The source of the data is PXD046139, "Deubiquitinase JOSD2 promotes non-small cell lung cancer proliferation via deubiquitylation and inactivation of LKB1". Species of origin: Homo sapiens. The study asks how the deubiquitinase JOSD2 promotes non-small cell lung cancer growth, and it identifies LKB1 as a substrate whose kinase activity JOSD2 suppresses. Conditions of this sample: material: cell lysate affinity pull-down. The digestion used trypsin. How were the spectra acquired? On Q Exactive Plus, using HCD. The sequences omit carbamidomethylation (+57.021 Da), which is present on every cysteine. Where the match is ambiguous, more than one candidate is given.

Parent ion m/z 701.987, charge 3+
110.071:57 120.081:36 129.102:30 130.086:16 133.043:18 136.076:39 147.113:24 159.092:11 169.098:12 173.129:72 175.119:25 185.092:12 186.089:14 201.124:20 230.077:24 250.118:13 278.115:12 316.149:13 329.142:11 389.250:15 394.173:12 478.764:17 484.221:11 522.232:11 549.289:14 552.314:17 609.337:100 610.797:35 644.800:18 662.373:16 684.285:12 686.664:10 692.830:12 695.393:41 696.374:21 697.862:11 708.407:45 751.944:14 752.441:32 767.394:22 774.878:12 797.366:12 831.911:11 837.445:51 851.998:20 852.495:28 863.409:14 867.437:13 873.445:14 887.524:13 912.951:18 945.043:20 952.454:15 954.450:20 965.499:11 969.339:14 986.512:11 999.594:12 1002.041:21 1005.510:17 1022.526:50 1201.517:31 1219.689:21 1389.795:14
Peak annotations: y1 = 175.119, y3 = 389.250, y4 = 552.314, y5 = 609.337, y6 = 708.407, y7 = 837.445, y8 = 965.499, y9 = 1022.526, b3 = 316.149, b8 = 969.339, y9-NH3 = 1005.510, b2-H2O = 169.098, immonium F = 120.081, immonium C(cam) = 133.043, immonium Y = 136.076
Ranking:
  VSEEFGCCLGQEVGYTIR | firm
Modified residues: only the fixed ones | Elemental formula: C89H138N24O31S2 | Calculated mass: 2102.9401 Da | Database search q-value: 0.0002 | Organism: Homo sapiens | Precursor neutral mass: 2102.939 Da | Residues the ladder does not order: V1-E3, E4-C8, T16-I17